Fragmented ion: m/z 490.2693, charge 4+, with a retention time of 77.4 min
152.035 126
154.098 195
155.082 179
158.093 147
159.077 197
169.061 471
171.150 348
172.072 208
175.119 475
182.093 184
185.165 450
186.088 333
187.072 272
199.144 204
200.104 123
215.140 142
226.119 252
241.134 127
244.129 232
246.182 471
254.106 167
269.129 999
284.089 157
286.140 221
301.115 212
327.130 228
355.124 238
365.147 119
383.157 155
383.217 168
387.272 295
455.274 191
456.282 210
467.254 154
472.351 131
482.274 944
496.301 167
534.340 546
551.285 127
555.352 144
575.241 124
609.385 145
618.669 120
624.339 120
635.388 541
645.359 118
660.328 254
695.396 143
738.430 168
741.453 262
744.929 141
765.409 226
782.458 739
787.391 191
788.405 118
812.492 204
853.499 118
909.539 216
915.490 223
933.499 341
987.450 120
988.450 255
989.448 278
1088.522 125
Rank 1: ANGEVVVDKIPAGPDLIVK with an aluminium ion in place of three protons (+23.958 Da); the site is not settled (tentative, 40%)
Annotated peaks:
| m/z | ion |
|---|---|
| 246.182 | y2 |
| 472.351 | y4 |
| 741.453 | y7 |
| 812.492 | y8 |
| 909.539 | y9 |
| 455.274 | y9++ |
| 645.359 | y12++ |
| 186.088 | b2 |
| 169.061 | b2-NH3 |
| 355.124 | b4-NH3 |
| 158.093 | a2 |

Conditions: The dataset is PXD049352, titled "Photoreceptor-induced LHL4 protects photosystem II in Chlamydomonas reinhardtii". Sampled organism(s): Chlamydomonas reinhardtii. Mildly lysed cells crosslinked with DMTMM, thylakoids purified and separated by BN-PAGE; LHL4 bands excised, re-crosslinked, in-gel digested; 180 min LC gradient, Orbitrap Exploris 480, stepped HCD, charge 3-8. Peptides were generated by digestion with trypsin. Spectrometer: Orbitrap Exploris 480.